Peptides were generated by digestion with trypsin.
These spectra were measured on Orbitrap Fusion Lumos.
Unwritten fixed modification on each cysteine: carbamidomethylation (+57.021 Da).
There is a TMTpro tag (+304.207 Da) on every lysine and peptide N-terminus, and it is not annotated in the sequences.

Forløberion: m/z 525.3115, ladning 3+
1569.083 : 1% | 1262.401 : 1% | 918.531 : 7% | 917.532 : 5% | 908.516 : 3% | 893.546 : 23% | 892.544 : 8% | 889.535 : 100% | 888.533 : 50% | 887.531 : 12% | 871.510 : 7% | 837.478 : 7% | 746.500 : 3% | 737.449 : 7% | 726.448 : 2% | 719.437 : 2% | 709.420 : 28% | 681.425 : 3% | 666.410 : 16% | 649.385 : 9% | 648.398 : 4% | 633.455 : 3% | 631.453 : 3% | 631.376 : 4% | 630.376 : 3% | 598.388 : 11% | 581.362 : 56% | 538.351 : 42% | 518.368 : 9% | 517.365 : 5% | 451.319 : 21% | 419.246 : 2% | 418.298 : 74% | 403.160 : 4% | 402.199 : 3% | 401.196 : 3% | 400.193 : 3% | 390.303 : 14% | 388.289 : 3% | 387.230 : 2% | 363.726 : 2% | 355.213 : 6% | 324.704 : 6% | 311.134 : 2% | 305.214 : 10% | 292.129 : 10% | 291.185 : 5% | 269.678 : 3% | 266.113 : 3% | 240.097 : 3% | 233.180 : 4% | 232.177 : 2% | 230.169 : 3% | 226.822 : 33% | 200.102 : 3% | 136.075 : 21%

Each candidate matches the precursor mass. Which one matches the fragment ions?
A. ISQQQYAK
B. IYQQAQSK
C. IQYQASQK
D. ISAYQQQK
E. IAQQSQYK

B, sequence IYQQAQSK. Matches among the b and y ions: 2 for A, 10 for B, 7 for C, 2 for D and 2 for E.

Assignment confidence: 0.99
Peak identities: y(1)+ +K = 451.319, y(2)+ +S = 538.351, y(2)++ = 269.678, y(3)+ +Q = 666.410, y(4)+ +A = 737.449, b(1)+ +I = 418.298, b(2)+ +Y = 581.362, b(3)+ +Q = 709.420, b(4)+ +Q = 837.478, b(5)+ +A = 908.516, y(3)-H2O+ = 648.398, y(3)-NH3+ = 649.385, y(3)-H2O++ = 324.704, y(4)-H2O+ = 719.437, a(1)+ = 390.303, a(3)+ = 681.425, int QA = 200.102, int YQ = 292.129, Y immonium = 136.075, intact tag = 305.214